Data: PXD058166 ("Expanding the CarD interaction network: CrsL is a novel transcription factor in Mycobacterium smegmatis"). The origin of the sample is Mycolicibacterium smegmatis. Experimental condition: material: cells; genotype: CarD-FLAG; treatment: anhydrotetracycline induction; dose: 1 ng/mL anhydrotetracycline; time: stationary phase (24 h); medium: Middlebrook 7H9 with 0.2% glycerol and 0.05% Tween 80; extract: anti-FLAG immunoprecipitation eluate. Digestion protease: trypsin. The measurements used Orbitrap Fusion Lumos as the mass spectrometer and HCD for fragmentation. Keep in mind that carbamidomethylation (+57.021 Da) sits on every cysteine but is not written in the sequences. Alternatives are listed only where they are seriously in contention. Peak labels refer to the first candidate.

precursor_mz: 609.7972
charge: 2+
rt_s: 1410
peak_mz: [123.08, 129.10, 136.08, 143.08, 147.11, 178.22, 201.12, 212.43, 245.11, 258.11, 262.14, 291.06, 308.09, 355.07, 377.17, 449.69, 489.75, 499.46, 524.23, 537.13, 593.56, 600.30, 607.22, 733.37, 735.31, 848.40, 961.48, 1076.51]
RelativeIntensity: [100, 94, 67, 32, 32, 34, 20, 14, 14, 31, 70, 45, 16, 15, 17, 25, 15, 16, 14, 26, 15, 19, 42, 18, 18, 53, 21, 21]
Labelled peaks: y1 at 147.11; y6 at 733.37; y7 at 848.40; y8 at 961.48; y9 at 1076.51; b2 at 143.08; b3 at 258.11; y1-H2O at 129.10
Assignment: AADLDDEQLTK (prob. 99%)
Monoisotopic mass: 1217.5776 Da
Precursor error: +1.9 ppm
Share of listed intensity explained: 33%
Backbone bonds with an ion: 5 of 10
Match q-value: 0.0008
Source protein: Protein translocase subunit SecA 2 (secA2, A0QYG9)
Protein positions: 45-55
Protein's organism: Mycolicibacterium smegmatis
Order not fixed by the main ion series: D6-T10